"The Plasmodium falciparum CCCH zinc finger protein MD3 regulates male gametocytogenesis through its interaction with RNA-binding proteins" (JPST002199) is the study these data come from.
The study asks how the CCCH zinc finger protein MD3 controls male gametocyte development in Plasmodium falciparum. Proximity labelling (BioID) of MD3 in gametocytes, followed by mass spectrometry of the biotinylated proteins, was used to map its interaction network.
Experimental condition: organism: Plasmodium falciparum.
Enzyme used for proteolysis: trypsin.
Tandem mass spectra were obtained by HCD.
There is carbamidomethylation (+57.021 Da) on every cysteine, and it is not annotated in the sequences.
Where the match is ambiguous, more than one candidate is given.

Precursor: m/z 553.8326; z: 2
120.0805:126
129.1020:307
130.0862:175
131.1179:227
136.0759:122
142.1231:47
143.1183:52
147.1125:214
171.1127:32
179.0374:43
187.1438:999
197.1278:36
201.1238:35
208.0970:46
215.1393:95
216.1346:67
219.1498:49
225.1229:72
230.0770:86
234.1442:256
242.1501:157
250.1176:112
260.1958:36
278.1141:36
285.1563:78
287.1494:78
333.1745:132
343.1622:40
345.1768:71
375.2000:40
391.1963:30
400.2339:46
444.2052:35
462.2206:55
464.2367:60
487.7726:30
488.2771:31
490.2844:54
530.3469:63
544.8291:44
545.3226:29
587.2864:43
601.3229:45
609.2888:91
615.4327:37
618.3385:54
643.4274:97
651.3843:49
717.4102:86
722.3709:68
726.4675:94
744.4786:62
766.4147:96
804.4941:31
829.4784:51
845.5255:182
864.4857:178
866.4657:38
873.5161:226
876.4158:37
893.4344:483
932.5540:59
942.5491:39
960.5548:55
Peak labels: 147.11 (y(1) +K) | 234.14 (y(2) +S) | 464.24 (y(4) +TE) | 530.35 (b(4)) | 643.43 (b(5) +L) | 744.48 (b(6) +T) | 873.52 (b(7) +E) | 960.55 (b(8) +S) | 129.10 (y(1)-H2O) | 130.09 (y(1)-NH3) | 216.13 (y(2)-H2O) | 345.18 (y(3)-H2O) | 287.15 (b(2)-NH3) | 400.23 (b(3)-NH3) | 726.47 (b(6)-H2O) | 942.55 (b(8)-H2O) | 615.43 (a(5)) | 845.53 (a(7)) | 932.55 (a(8)) | 544.83 (prec-H2O++) | 545.32 (prec-NH3++) | 120.08 (immonium F)
Peptide: FRLILTESK, very high
PTMs: none; Chemical formula: C51H87N13O14; Calculated mass: 1105.6495 Da; Precursor mass error: +1.0 ppm; Explained intensity: 36%; Bond coverage: 5 of 8; Measured neutral mass: 1105.651 Da; Order not shown by the fragments: F1-I4